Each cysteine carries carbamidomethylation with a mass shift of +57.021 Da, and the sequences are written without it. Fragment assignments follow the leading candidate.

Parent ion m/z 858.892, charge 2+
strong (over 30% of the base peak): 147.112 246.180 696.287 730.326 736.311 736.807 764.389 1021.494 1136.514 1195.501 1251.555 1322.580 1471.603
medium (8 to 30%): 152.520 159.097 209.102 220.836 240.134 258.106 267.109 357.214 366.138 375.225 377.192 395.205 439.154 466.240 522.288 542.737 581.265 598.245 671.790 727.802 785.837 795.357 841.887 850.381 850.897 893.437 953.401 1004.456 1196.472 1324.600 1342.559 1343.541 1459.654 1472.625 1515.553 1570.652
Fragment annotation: [(147.112, "y1 +K"), (246.180, "y2 +V"), (375.225, "y3 +E"), (522.288, "y4 +F"), (764.389, "y7 +GGQ"), (893.437, "y8 +E"), (1021.494, "y9 +Q"), (1136.514, "y10 +D"), (1251.555, "y11 +D"), (1322.580, "y12 +A"), (1459.654, "y13 +H"), (730.326, "y13++"), (395.205, "b3 +KEH"), (466.240, "b4 +A"), (581.265, "b5 +D"), (696.287, "b6 +D"), (953.401, "b8 +QE"), (1195.501, "b11 +GGQ"), (598.245, "b11++"), (1342.559, "b12 +F"), (671.790, "b12++"), (1471.603, "b13 +E"), (736.311, "b13++"), (1570.652, "b14 +V"), (785.837, "b14++"), (357.214, "y3-H2O"), (1004.456, "y9-NH3"), (240.134, "b2-H2O"), (377.192, "b3-H2O"), (727.802, "b13-NH3++"), (850.381, "prec-NH3++"), (209.102, "int HA"), (258.106, "int QE"), (267.109, "int EH"), (439.154, "int HADD"), (736.807, "b13++ iso1")]
Potential peptides: {"KEHADDQEGGQFEVK": "confident"}
Monoisotopic mass: 1715.7751 Da
Explained intensity: 83%
Bond coverage: 11 of 14
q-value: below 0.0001
Organism: Homo sapiens
Precursor neutral mass: 1715.769 Da

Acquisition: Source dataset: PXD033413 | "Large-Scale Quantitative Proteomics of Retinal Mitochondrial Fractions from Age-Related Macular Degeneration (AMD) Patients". In terms of species, the sample is from Homo sapiens. The protease here was trypsin. The instrument in this experiment was Orbitrap Fusion Lumos.